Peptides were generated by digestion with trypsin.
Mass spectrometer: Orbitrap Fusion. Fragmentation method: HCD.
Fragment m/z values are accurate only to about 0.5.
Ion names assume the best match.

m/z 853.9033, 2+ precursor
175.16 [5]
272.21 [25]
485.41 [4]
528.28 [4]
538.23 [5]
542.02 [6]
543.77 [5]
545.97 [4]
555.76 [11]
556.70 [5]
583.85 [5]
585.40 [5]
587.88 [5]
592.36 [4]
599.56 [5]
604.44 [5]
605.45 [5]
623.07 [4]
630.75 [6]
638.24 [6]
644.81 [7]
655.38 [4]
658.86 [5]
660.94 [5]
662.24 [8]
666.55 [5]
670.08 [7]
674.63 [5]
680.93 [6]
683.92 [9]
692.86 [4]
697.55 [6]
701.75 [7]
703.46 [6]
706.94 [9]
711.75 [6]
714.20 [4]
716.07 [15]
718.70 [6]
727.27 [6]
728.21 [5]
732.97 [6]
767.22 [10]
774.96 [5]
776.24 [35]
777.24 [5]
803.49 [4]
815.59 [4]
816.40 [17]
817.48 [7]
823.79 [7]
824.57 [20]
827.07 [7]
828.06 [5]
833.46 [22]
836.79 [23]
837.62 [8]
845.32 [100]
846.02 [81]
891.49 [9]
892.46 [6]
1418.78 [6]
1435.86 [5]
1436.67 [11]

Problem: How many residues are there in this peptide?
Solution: Residues: 14.

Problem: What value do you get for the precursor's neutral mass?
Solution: With 1.00728 as the proton mass, (m/z − 1.00728) × 2 = 1705.792 Da.

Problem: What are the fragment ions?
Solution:
  175.16 y1
  272.21 y2
  604.44 b5
  706.94 y12-H2O(2+)
  716.07 y12(2+)
  767.22 b13(2+)
  816.40 b7
  817.48 b7 13C
  845.32 precursor-H2O(2+)
  891.49 y7
  892.46 y7 13C
  1418.78 b12-NH3
  1435.86 b12

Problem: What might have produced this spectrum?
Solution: FEGNRPDYNRGEPR (98%)

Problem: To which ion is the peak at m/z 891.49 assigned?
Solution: At m/z 891.49: y7, corresponding to the last 7 residues (YNRGEPR), charge 1+.